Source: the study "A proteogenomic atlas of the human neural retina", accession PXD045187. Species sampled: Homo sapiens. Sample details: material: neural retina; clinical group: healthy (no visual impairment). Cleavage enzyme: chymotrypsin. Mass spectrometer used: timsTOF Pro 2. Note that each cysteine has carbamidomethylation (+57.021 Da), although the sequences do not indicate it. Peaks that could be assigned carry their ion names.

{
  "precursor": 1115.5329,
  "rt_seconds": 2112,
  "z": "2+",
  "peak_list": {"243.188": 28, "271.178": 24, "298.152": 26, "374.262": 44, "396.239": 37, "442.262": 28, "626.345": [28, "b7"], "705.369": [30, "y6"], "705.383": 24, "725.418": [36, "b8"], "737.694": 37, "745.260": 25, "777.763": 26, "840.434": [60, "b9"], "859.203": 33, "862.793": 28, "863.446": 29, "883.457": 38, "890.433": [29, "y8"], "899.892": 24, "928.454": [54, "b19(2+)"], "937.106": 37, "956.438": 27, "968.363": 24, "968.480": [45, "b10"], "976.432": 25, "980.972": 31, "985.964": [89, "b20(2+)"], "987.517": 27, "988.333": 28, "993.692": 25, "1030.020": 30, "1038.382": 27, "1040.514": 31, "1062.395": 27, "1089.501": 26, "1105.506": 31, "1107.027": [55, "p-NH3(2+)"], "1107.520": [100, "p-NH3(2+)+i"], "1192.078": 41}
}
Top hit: GAAAQQVVDQATEAGQKAMDQL (medium)
Measured neutral mass: 2229.051 Da